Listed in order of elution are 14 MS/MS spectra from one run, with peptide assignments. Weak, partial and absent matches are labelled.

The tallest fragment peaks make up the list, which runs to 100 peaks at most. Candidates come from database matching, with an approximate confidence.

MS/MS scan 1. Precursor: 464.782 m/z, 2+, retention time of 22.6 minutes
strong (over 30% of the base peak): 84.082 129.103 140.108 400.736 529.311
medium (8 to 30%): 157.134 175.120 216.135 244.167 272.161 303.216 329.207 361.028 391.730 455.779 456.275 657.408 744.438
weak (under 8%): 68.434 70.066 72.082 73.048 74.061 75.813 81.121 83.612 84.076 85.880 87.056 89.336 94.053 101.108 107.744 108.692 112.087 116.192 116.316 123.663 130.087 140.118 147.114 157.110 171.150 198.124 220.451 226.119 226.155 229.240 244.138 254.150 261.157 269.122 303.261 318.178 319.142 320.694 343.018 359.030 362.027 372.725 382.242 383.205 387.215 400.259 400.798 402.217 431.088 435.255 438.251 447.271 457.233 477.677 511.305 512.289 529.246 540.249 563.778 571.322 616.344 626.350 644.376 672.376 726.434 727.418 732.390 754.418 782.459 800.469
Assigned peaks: nothing assigned
Peptide call: not identified

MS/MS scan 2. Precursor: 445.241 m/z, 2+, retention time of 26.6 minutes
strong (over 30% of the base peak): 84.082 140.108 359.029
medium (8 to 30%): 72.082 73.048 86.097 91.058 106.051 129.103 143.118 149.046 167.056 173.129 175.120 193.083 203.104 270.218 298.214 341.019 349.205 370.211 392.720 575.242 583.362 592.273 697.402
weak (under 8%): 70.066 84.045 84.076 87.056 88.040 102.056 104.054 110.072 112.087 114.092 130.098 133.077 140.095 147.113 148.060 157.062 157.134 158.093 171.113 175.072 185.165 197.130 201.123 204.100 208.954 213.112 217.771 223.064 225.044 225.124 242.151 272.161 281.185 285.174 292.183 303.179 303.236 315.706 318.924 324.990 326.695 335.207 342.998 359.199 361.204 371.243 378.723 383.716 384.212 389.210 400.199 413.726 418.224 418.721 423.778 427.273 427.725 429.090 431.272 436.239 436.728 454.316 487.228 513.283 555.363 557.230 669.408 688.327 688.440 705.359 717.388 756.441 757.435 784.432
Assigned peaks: y(1) (106.05); y(2) (193.08); y(5) (592.27); y(6) (705.36); b(2) (298.21); b(3) (454.32); b(4) (583.36); b(4) 2+ (292.18); b(5) (697.40); b(5) 2+ (349.21); b(6) (784.43); b(6) 2+ (392.72); y(1)-H2O (88.04); y(2)-H2O (175.07); y(5)-NH3 (575.24); y(6)-NH3 (688.33); b(2)-NH3 (281.19); b(6)-H2O 2+ (383.72); b(6)-NH3 2+ (384.21); a(1) (157.13); a(2) (270.22); a(4) (555.36); a(5) (669.41); a(6) (756.44); prec-H2O 2+ (436.24); prec-NH3 2+ (436.73); int(REN) (400.20); int(RENS) (487.23); int(LREN) (513.28); immonium E-H2O (84.05); immonium L/I (86.10); immonium N (87.06); immonium E (102.06); immonium R-NH3 (112.09)
Peptide call: K[+56.0262]LRENSS
How sure: 0.85
Lower-ranked matches: another sequence or form, probability 0.15

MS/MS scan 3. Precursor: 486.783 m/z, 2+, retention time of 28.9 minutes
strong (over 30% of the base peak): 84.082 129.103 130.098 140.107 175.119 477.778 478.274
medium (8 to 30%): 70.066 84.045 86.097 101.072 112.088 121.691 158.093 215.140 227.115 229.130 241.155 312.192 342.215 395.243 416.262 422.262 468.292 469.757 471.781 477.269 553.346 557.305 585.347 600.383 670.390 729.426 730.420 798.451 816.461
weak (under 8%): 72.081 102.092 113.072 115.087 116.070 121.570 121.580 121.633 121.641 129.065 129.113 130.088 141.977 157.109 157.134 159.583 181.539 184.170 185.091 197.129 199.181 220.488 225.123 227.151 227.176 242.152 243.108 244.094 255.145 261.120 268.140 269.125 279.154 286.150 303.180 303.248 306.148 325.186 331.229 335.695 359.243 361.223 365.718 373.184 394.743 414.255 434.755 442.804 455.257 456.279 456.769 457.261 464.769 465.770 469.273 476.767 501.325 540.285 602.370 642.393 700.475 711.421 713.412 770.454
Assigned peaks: y(1) (175.12); y(2) (303.18); y(3) (416.26); y(4) (600.38); y(5) (729.43); b(3) (373.18); b(4) (557.31); b(4) 2+ (279.15); b(5) (670.39); b(5) 2+ (335.70); b(6) (798.45); y(1)-H2O (157.11); y(1)-NH3 (158.09); y(2)-NH3 (286.15); y(5)-H2O (711.42); y(6)-NH3 2+ (434.76); b(2)-NH3 (227.12); a(5) (642.39); a(6) (770.45); prec-H2O 2+ (477.78); prec-NH3 2+ (478.27); immonium E-H2O (84.05); immonium L/I (86.10); immonium Q (101.07); immonium R-NH3 (112.09); immonium R (129.11)
Peptide call: SREK[+56.0262]LQR
How sure: 0.90

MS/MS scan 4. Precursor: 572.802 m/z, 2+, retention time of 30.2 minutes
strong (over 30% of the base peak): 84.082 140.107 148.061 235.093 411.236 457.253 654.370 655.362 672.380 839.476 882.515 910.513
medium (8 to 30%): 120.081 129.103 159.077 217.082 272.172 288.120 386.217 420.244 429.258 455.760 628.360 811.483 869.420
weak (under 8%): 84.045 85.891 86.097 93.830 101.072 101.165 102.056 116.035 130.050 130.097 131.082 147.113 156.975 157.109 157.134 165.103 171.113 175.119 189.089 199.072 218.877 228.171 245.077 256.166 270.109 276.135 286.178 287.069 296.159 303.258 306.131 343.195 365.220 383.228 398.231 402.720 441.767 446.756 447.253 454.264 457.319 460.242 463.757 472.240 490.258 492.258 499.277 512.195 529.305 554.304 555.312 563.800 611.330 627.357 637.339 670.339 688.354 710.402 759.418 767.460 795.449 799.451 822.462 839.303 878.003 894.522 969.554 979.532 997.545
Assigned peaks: y(1) (148.06); y(2) (235.09); y(3) (306.13); y(6) (688.35); b(3) (386.22); b(4) (457.25); b(5) (554.30); b(7) (839.48); b(7) 2+ (420.24); b(8) (910.51); b(8) 2+ (455.76); b(9) (997.55); b(9) 2+ (499.28); y(1)-H2O (130.05); y(2)-H2O (217.08); y(3)-H2O (288.12); y(4)-H2O (472.24); y(6)-H2O (670.34); b(6)-H2O (637.34); b(7)-H2O 2+ (411.24); b(8)-H2O 2+ (446.76); b(9)-H2O (979.53); a(4) (429.26); a(7) (811.48); a(8) (882.52); a(9) (969.55); prec-H2O 2+ (563.80); int(AS-CO) (131.08); int(AS) (159.08); int(K[+56.0262]A-CO) (228.17); int(K[+56.0262]A) (256.17); int(TK[+56.0262]) (286.18); int(PTK[+56.0262]-H2O) (365.22); int(PTK[+56.0262]) (383.23); int(APTK[+56.0262]) (454.26); immonium E-H2O (84.05); immonium Q (101.07); immonium E (102.06)
Peptide call: RTQAPTK[+56.0262]ASE
How sure: 0.90

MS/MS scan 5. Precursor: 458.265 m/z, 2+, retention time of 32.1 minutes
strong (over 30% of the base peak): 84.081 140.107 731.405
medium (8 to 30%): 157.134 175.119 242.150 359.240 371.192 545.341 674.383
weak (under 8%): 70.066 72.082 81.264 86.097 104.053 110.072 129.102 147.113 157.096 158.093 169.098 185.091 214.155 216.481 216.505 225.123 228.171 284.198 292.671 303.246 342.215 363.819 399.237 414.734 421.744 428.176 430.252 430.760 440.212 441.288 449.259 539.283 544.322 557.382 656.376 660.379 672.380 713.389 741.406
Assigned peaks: y(1) (175.12); y(2) (359.24); y(4) (545.34); y(5) (674.38); y(6) (731.41); b(2) (242.15); b(3) (371.19); y(1)-NH3 (158.09); y(2)-NH3 (342.22); y(5)-H2O (656.38); y(6)-H2O (713.39); b(2)-NH3 (225.12); b(4)-H2O (440.21); b(5)-H2O (539.28); a(1) (157.13); a(2) (214.16); prec-H2O 2+ (449.26); int(VK[+56.0262]) (284.20); immonium V (72.08)
Peptide call: K[+56.0262]GESVK[+56.0262]R
How sure: 0.75
Lower-ranked matches: [+56.0262]-KGESVK[+56.0262]R, probability 0.15

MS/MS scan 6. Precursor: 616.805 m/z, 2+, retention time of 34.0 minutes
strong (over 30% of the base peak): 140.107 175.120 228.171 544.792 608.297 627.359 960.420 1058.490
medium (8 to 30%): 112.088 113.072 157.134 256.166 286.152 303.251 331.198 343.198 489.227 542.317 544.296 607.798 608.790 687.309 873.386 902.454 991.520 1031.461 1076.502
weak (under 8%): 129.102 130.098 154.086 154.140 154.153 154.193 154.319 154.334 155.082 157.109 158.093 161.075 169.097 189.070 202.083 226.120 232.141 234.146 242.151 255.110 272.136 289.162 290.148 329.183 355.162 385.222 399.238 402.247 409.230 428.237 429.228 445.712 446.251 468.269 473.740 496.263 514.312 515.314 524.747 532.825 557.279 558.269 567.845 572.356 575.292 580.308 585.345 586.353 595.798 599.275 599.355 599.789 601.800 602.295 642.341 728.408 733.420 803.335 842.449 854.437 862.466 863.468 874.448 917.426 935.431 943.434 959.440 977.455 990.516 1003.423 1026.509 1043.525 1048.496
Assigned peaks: y(1) (175.12); y(2) (290.15); y(3) (446.25); y(4) (575.29); y(6) 2+ (445.71); y(7) (977.46); y(7) 2+ (489.23); y(8) (1048.50); y(8) 2+ (524.75); b(2) (256.17); b(3) (343.20); b(8) (1058.49); y(1)-H2O (157.11); y(1)-NH3 (158.09); y(2)-H2O (272.14); y(3)-H2O (428.24); y(3)-NH3 (429.23); y(4)-H2O (557.28); y(4)-NH3 (558.27); y(5)-NH3 (687.31); y(6)-NH3 (873.39); y(7)-H2O (959.44); y(7)-NH3 (960.42); y(8)-NH3 (1031.46); a(1) (157.13); a(2) (228.17); prec-H2O 2+ (607.80); prec-NH3 2+ (608.30); int(ER) (286.15); immonium R-NH3 (112.09)
Peptide call: K[+56.0262]ASWEERDR
How sure: 0.90

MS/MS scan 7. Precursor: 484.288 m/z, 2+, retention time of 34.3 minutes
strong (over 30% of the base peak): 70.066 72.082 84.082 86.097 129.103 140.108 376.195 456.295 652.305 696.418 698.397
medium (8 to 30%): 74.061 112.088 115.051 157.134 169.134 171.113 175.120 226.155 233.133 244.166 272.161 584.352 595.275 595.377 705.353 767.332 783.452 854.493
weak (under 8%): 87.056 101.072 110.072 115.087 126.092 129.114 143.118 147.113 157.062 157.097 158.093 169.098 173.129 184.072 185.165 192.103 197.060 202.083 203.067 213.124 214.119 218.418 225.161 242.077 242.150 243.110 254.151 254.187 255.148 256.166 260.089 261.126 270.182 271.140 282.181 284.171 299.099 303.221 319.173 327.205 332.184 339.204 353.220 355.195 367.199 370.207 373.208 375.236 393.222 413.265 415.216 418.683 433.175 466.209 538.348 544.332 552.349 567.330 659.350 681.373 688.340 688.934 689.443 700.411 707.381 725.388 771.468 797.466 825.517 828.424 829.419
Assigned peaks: y(1) (175.12); y(3) (456.30); y(4) (584.35); y(5) (698.40); y(6) (797.47); y(7) (854.49); b(2) (171.11); b(3) (270.18); y(1)-NH3 (158.09); y(4)-NH3 (567.33); y(5)-NH3 (681.37); b(4)-NH3 (367.20); a(2) (143.12); int(GVN) (271.14); immonium P (70.07); immonium V (72.08); immonium L/I (86.10); immonium N (87.06); immonium Q (101.07); immonium R-NH3 (112.09); immonium R (129.11)
Peptide call: IGVNQPK[+56.0262]R
How sure: 0.90

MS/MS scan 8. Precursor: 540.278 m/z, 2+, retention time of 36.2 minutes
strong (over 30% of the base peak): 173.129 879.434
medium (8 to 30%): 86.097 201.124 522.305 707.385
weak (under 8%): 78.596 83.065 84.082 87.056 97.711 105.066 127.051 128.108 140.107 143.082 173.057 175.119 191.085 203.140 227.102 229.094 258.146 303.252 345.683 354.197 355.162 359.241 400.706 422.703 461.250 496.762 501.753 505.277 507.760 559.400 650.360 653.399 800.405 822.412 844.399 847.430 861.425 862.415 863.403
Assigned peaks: y(1) (175.12); y(2) (359.24); y(3) (522.31); y(4) (650.36); y(5) (707.39); y(5) 2+ (354.20); y(6) (822.41); y(7) (879.43); y(8) 2+ (496.76); b(2) (201.12); b(3) (258.15); y(3)-NH3 (505.28); y(5)-NH3 2+ (345.68); y(7)-H2O (861.43); y(7)-NH3 (862.42); b(4)-H2O (355.16); a(2) (173.13); int(GD) (173.06); immonium L/I (86.10)
Peptide call: SIGDGQYK[+56.0262]R
How sure: 0.90

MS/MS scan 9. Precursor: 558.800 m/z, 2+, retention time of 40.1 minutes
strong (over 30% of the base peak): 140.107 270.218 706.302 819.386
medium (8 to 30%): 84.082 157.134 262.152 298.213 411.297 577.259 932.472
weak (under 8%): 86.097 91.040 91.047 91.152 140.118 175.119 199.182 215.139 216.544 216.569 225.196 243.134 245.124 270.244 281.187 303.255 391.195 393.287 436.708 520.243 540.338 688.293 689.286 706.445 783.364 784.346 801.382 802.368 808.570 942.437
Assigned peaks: y(1) (175.12); y(2) (262.15); y(3) (391.20); y(5) (577.26); y(6) (706.30); y(7) (819.39); y(8) (932.47); b(2) (298.21); b(3) (411.30); b(4) (540.34); y(2)-NH3 (245.12); y(6)-H2O (688.29); y(7)-H2O (801.38); b(2)-NH3 (281.19); b(3)-H2O (393.29); a(1) (157.13); a(2) (270.22); int(LE-CO) (215.14); int(LE) (243.13); immonium L/I (86.10)
Peptide call: K[+56.0262]LLEGEESR
How sure: 0.85
Lower-ranked matches: another sequence or form, probability 0.15

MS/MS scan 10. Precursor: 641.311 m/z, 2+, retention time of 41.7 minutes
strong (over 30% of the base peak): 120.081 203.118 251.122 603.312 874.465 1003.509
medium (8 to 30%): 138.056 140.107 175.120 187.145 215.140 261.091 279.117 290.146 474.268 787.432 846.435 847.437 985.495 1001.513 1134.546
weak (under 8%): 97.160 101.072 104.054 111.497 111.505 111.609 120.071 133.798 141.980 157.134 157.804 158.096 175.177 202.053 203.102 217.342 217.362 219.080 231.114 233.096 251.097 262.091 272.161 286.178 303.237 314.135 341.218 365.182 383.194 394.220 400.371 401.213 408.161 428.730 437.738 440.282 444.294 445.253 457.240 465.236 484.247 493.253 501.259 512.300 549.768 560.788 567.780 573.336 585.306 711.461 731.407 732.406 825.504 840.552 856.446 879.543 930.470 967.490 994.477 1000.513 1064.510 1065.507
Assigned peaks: y(1) (175.12); y(2) (290.15); y(3) (474.27); y(4) (603.31); y(5) (787.43); y(5) 2+ (394.22); y(6) (874.47); y(6) 2+ (437.74); y(7) (1003.51); y(8) (1134.55); y(8) 2+ (567.78); b(2) (279.12); b(3) (408.16); y(3)-NH3 (457.24); y(4)-H2O (585.31); y(6)-H2O (856.45); y(6)-H2O 2+ (428.73); y(7)-H2O (985.50); y(7)-H2O 2+ (493.25); a(2) (251.12); int(ME-CO) (233.10); int(ME) (261.09); int(SK[+56.0262]) (272.16); immonium M (104.05); immonium F (120.08)
Peptide call: FMESK[+56.0262]EK[+56.0262]DR
How sure: 0.90

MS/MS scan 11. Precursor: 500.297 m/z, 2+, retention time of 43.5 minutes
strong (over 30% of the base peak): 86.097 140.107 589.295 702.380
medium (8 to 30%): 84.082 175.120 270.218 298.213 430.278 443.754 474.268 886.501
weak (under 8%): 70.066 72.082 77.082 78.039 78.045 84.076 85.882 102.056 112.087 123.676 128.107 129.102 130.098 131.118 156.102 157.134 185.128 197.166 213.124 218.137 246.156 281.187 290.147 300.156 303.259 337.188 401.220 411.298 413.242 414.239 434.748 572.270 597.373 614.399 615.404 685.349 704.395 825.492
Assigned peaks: y(1) (175.12); y(2) (290.15); y(3) (474.27); y(4) (589.30); y(5) (702.38); y(6) (886.50); y(6) 2+ (443.75); b(2) (298.21); b(3) (411.30); b(6) 2+ (413.24); y(4)-NH3 (572.27); y(5)-NH3 (685.35); y(6)-H2O 2+ (434.75); b(2)-NH3 (281.19); a(2) (270.22); int(DK[+56.0262]) (300.16); immonium L/I (86.10); immonium R-NH3 (112.09)
Peptide call: LK[+56.0262]LDK[+56.0262]DR
How sure: 0.90

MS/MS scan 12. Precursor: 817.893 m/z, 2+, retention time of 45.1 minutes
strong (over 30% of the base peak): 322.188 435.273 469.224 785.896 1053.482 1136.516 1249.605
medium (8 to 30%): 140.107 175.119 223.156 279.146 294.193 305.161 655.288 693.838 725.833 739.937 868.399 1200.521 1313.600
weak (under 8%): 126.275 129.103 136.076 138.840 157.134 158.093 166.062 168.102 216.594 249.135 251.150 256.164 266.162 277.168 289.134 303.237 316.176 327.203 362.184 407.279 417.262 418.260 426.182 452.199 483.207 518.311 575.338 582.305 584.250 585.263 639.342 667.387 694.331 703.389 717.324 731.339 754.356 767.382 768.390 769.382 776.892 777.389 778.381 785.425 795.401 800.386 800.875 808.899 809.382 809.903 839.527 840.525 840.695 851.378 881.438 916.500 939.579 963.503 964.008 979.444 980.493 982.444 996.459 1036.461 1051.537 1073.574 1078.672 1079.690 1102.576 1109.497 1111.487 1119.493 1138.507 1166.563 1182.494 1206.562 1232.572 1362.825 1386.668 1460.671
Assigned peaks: y(1) (175.12); y(3) (469.22); y(4) (584.25); y(5) (655.29); y(6) (754.36); y(7) (868.40); y(8) (996.46); y(9) (1053.48); y(10) (1200.52); y(11) (1313.60); y(12) 2+ (725.83); b(2) (322.19); b(3) (435.27); b(4) (582.31); b(6) (767.38); b(7) (881.44); b(8) (980.49); b(9) (1051.54); b(10) (1166.56); b(12) (1460.67); y(1)-NH3 (158.09); y(2)-NH3 (289.13); y(3)-NH3 (452.20); y(7)-NH3 (851.38); y(9)-NH3 (1036.46); y(10)-CH4SO (1136.52); y(10)-H2O (1182.49); y(11)-CH4SO (1249.61); y(12)-CH4SO (1386.67); y(12)-CH4SO 2+ (693.84); y(12)-NH3 2+ (717.32); b(2)-NH3 (305.16); b(3)-H2O (417.26); b(4)-CH4SO (518.31); b(6)-CH4SO (703.39); b(8)-CH4SO (916.50); a(1) (157.13); a(2) (294.19); a(3) (407.28); prec-CH4SO 2+ (785.90); prec-NH3 2+ (809.38); int(HI-CO) (223.16); int(HI) (251.15); immonium Y (136.08)
Peptide call: K[+56.0262]HIM[+15.9949]GQNVADYMR
How sure: 0.90

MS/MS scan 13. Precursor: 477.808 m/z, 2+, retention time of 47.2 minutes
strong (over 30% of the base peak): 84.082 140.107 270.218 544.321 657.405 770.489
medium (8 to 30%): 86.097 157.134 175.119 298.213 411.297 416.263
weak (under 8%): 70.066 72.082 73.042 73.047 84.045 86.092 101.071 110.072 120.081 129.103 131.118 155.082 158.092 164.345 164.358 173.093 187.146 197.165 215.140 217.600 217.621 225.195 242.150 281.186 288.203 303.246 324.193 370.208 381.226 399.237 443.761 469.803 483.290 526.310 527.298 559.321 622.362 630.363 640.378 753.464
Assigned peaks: y(1) (175.12); y(2) (288.20); y(3) (416.26); y(4) (544.32); y(5) (657.41); y(6) (770.49); b(2) (298.21); b(3) (411.30); y(1)-NH3 (158.09); y(3)-NH3 (399.24); y(4)-H2O (526.31); y(4)-NH3 (527.30); y(5)-NH3 (640.38); y(6)-NH3 (753.46); b(2)-NH3 (281.19); a(1) (157.13); a(2) (270.22); int(LQ) (242.15); int(LQQ) (370.21); int(LLQQ) (483.29); immonium Q-NH3 (84.05); immonium L/I (86.10); immonium Q (101.07)
Peptide call: K[+56.0262]LLQQIR
How sure: 0.60
Lower-ranked matches: K[+56.0262]LIQQLR, probability 0.25; another sequence or form, probability 0.15

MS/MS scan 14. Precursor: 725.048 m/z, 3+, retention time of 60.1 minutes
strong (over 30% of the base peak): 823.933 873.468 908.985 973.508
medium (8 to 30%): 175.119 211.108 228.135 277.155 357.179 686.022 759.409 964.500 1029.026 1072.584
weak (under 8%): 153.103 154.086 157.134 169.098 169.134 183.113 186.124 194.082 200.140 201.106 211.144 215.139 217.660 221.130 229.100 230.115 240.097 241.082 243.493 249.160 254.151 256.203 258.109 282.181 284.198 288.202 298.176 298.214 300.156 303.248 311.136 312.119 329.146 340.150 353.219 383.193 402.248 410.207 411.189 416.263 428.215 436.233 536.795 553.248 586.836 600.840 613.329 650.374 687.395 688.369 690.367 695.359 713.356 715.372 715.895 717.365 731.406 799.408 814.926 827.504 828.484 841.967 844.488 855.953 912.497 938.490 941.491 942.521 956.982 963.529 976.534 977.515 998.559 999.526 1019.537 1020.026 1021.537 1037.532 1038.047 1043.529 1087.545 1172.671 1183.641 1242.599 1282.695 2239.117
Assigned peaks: nothing assigned
Peptide call: none found

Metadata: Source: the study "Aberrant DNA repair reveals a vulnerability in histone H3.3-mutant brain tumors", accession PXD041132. Source organism: Homo sapiens. Conditions of this sample: strain: U2OS; material: cells (histone gel bands from total extract). Proteins were cut into peptides with trypsin. The spectra come from Q Exactive HF, and fragmentation was by HCD.